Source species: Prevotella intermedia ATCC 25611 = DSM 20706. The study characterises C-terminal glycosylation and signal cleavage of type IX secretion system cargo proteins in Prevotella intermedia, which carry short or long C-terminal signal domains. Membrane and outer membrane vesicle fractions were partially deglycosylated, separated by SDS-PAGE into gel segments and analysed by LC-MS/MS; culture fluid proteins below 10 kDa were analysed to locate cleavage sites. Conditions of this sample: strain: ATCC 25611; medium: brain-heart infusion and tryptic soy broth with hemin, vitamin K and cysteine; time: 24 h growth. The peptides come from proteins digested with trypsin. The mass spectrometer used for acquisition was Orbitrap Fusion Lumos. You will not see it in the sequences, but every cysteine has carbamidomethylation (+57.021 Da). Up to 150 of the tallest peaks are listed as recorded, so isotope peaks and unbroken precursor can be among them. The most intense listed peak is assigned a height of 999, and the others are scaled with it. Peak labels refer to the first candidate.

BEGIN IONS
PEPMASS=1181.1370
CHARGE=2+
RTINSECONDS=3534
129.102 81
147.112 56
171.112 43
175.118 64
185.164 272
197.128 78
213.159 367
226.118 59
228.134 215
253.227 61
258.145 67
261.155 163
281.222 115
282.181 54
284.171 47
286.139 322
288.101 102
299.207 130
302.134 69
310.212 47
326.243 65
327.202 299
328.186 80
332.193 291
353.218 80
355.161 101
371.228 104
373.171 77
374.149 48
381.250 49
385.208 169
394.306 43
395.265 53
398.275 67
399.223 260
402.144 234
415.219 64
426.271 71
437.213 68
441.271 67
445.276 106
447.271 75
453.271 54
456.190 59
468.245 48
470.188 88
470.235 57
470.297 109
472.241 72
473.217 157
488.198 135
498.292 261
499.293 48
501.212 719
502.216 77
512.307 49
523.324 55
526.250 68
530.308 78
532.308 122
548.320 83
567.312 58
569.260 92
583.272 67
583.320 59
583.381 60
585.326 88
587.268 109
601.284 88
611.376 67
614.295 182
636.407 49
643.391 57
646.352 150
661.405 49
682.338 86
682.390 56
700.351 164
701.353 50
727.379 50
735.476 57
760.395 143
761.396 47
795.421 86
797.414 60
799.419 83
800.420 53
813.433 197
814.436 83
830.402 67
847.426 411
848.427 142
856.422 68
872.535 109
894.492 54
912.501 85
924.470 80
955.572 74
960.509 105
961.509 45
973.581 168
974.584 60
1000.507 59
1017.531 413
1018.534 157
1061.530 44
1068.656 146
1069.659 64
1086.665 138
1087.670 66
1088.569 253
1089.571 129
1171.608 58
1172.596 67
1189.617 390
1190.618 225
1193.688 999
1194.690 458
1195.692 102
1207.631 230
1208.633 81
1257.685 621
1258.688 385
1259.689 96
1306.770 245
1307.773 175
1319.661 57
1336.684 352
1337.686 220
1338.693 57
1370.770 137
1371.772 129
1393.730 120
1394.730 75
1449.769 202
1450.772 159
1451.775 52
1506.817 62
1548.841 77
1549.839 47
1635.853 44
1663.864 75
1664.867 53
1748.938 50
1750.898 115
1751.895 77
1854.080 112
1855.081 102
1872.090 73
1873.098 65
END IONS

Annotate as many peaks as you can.
129.10: y1-H2O
147.11: y1
185.16: a2
213.16: b2
258.15: int(GLS)
261.16: y2
286.14: int(IDG)
302.13: int(SDV)
326.24: b3
328.19: int(VID)
332.19: y3
373.17: int(DGLS)
385.21: int(VIDG)
399.22: int(IDGL)
415.22: int(LSDV)
441.27: b4
445.28: y4
470.30: a5
498.29: b5
499.29: b5 isotope
532.31: y5
583.38: a6
611.38: b6
646.35: y6
760.40: y7
761.40: y7 isotope
795.42: b8-H2O
813.43: b8
814.44: b8 isotope
830.40: y8-NH3
847.43: y8
848.43: y8 isotope
894.49: b9-H2O
912.50: b9
960.51: y9
961.51: y9 isotope
1000.51: y10-NH3
1017.53: y10
1018.53: y10 isotope
1088.57: y11
1089.57: y11 isotope
1171.61: y12-H2O
1172.60: y12-NH3
1189.62: y12
1190.62: y12 isotope
1319.66: y13-NH3
1336.68: y13
1337.69: y13 isotope
1338.69: y13 2nd isotope
1449.77: y14
1450.77: y14 isotope
1451.78: y14 2nd isotope
1548.84: y15
1549.84: y15 isotope
1663.86: y16
1664.87: y16 isotope
1750.90: y17
1751.90: y17 isotope

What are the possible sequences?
{"LVIDGLSDVLFTAGLSNNSIANK": "99%"}

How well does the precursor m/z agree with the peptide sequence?
Error +0.3 ppm vs. calculated m/z 1181.1366.

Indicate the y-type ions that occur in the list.
y1, y2, y3, y4, y5, y6, y7, y8, y9, y10, y11, y12, y13, y14, y15, y16 and y17.

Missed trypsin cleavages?
There are none.